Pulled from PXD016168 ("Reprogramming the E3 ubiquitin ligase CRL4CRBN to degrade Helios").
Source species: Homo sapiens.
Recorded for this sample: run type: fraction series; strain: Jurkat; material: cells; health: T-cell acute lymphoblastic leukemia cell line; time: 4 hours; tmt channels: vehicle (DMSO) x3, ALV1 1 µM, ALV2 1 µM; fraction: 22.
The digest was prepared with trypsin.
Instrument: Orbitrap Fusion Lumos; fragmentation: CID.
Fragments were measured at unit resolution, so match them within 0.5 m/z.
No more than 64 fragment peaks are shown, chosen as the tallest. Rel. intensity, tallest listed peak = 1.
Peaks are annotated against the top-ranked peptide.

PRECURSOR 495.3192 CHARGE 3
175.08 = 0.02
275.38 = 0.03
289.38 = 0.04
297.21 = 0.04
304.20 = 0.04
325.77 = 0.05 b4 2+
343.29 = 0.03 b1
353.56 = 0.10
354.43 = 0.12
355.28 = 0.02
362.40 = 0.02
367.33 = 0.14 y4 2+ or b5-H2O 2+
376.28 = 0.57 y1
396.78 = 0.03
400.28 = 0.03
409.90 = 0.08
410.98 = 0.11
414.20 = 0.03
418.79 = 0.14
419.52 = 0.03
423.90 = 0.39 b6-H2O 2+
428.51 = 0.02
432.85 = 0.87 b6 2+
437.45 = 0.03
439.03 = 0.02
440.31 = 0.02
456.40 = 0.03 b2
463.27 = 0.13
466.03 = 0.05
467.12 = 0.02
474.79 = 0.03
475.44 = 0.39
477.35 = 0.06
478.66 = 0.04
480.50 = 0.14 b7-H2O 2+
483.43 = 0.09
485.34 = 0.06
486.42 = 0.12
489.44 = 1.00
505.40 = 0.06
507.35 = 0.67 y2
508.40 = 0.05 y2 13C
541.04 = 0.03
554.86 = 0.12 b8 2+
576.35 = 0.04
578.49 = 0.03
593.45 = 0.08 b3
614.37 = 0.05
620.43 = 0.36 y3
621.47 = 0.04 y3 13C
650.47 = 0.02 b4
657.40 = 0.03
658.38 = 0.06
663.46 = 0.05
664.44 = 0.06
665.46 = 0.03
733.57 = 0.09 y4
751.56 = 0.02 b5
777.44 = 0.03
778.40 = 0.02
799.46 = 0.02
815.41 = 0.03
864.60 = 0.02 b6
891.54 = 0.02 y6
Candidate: (tmt)-LLHGTLIMK(tmt) [secure]
Mods: a TMT 6/10/11-plex tag on the N-terminus and a TMT 6/10/11-plex tag on K9; Precursor error: -0.3 ppm; Bonds covered: 8 of 8; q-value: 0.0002; Protein: Integrator complex subunit 11 (INTS11, Q5TA45)